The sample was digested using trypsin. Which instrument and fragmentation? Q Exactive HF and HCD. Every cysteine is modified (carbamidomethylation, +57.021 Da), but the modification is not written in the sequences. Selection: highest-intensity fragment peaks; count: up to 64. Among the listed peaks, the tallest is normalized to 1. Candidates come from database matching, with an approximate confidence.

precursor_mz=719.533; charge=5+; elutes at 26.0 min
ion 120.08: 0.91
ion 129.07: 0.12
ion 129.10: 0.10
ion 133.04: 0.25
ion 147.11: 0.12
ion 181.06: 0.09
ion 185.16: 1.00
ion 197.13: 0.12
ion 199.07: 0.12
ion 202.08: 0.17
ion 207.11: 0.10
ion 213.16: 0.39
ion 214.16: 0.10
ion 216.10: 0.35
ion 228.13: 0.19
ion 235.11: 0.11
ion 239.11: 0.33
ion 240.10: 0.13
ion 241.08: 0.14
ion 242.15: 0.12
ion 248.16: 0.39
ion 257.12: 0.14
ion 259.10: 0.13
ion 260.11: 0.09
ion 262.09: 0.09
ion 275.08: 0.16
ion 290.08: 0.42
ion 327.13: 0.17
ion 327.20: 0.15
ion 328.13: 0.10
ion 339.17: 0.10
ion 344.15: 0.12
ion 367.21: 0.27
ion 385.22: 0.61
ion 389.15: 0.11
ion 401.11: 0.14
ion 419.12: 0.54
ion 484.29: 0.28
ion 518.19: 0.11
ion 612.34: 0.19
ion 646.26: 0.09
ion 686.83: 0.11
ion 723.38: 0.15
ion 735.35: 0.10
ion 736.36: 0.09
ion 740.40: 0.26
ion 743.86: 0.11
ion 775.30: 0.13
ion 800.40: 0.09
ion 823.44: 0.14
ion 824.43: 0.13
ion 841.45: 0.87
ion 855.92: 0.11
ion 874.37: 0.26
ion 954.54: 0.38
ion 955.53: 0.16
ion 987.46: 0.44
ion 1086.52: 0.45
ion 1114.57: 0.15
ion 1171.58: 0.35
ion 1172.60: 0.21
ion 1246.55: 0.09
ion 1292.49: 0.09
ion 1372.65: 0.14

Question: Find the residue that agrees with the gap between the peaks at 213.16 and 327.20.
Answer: The observed gap, 114.04, agrees with the residue mass of asparagine (N), 114.04.

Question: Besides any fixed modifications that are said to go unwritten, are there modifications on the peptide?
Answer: No.

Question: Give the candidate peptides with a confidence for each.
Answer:
1. VLNCDKQEVCEEFSQQLNSNGCITQQVHTK [0.99]

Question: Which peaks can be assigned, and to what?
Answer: y1 = 147.11, y2 = 248.16, y3 = 385.22, y4 = 484.29, y5 = 612.34, y6 = 740.40, y7 = 841.45, y8 = 954.54, y9 = 1114.57, y10 = 1171.58, y12 = 1372.65, y12²⁺ = 686.83, y13²⁺ = 743.86, y14²⁺ = 800.40, b2 = 213.16, b3 = 327.20, b8 = 987.46, b9 = 1086.52, b10 = 1246.55, y1-H2O = 129.10, y3-H2O = 367.21, y6-NH3 = 723.38, y7-H2O = 823.44, y7-NH3 = 824.43, y13-NH3²⁺ = 735.35, y15-NH3²⁺ = 855.92, a2 = 185.16, internal-NS = 202.08, internal-FS-CO = 207.11, internal-SQ = 216.10, internal-LN = 228.13, internal-FS = 235.11, internal-HT = 239.11, internal-QL = 242.15, internal-QQ = 257.12, internal-VC = 260.11, internal-CE-CO = 262.09, internal-NC = 275.08, internal-CE = 290.08, internal-SQQ = 344.15, internal-EVC = 389.15, internal-CEE-H2O = 401.11, internal-CEE = 419.12, internal-EVCE = 518.19, F immonium = 120.08, C(cam) immonium = 133.04

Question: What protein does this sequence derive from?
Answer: Pregnancy zone protein (PZP, P20742), residues 274 to 303.

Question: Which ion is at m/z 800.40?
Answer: Assignment for m/z 800.40: y14²⁺, i.e. the last 14 residues (LNSNGCITQQVHTK), charge 2+.

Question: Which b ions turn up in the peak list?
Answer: b2, b3, b8, b9 and b10.